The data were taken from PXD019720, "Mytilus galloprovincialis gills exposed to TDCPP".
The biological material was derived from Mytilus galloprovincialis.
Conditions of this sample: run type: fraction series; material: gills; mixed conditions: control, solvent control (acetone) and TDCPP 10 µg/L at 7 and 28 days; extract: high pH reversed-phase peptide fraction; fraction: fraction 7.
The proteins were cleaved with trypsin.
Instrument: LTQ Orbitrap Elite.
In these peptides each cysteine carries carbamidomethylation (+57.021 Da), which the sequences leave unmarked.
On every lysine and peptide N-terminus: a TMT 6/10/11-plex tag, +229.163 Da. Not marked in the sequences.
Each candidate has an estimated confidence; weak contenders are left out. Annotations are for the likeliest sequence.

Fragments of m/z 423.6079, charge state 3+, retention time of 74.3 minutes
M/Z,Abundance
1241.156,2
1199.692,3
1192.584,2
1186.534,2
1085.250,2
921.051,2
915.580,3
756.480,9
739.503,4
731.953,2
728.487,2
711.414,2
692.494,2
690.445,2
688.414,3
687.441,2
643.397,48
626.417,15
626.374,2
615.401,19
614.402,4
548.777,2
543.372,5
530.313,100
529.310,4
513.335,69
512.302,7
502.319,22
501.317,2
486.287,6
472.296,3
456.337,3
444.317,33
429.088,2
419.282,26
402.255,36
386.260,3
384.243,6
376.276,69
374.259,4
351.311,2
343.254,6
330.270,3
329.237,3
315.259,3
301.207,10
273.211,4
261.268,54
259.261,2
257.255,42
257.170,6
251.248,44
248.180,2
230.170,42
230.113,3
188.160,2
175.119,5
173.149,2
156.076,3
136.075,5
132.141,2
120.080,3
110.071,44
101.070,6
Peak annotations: [(376.276, "y1+"), (513.335, "y2+"), (257.170, "y2++"), (626.417, "y3+"), (739.503, "y4+"), (301.207, "b1+"), (402.255, "b2+"), (530.313, "b3+"), (643.397, "b4+"), (756.480, "b5+"), (384.243, "b2-H2O+"), (512.302, "b3-H2O+"), (626.374, "b4-NH3+"), (273.211, "a1+"), (374.259, "a2+"), (502.319, "a3+"), (615.401, "a4+"), (728.487, "a5+"), (230.113, "internal TQ"), (101.070, "Q immonium"), (110.071, "H immonium"), (230.170, "intact tag")]
Rank 1: ATQLLHK
Estimated confidence: secure, 99%
Modified residues: only the fixed ones
Cleavages seen: 6 of 6
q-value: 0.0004
Protein: Nicalin (MGAL_10B066072, A0A8B6BPE2)
Residues: 483-489
Precursor neutral mass: 1267.802 Da
Order taken from the database: none